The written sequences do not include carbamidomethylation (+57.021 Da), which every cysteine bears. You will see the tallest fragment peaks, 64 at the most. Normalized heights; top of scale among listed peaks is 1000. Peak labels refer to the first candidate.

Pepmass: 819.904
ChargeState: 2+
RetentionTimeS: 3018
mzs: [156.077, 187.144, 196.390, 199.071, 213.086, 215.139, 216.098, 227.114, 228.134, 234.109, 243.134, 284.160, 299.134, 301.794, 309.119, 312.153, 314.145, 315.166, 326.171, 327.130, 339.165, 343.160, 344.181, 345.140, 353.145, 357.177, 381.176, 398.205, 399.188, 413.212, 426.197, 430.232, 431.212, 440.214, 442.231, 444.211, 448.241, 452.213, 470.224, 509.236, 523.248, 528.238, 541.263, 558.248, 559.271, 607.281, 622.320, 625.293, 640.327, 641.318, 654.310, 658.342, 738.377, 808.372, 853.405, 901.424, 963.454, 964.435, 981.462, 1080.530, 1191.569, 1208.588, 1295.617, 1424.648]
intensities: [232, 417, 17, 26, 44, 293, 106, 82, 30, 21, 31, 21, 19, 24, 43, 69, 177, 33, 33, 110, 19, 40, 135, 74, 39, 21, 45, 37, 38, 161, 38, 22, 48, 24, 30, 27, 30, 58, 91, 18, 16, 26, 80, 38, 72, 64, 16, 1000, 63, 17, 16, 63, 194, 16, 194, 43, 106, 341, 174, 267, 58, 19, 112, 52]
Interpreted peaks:
y1 156.077
a2 187.144
int PD 213.086
b2 215.139
int SQ 216.098
y2 227.114
int QV 228.134
int LE 243.134
int PDV 312.153
y3 314.145
int SQV 315.166
b3-18 326.171
int ESQ-18 327.130
int VQD 343.160
b3 344.181
int ESQ 345.140
int QDI 357.177
int PDVS 399.188
y4 413.212
b4 431.212
int ESQV 444.211
int PDVSA 470.224
y5 528.238
b5-18 541.263
b5 559.271
y6-18 607.281
y6 625.293
b6-18 640.327
b6-17 641.318
b6 658.342
y7 738.377
y8 853.405
b8 901.424
y9-18 963.454
y9-17 964.435
y9 981.462
y10 1080.530
y11-17 1191.569
y11 1208.588
y12 1295.617
First choice: TLESQVQDIPDVSAH
Match probability: 99%
PTMs: none; Chemical formula: C69H111N19O27; Calculated monoisotopic mass: 1637.7897 Da; Explained intensity: 88%; Bonds covered: 13 of 14; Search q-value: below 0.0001; Protein: AMP-activated protein kinase glycogen-binding domain-containing protein (SMACR_07073, A0A8S8ZLW7); Residues: 1202-1216; Neutral mass: 1637.793 Da; Termini: one end was not made by the enzyme

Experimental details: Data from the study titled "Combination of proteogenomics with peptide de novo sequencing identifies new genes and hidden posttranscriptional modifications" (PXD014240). The biological source of the sample is Sordaria macrospora. Experimental condition: strain: R19027 (wild type); genotype: wild type; genome: PRJNA391581; material: mycelium; time: 7 days; medium: BMM liquid medium; method: trypsin digestion, pH 8. The peptides come from proteins digested with trypsin.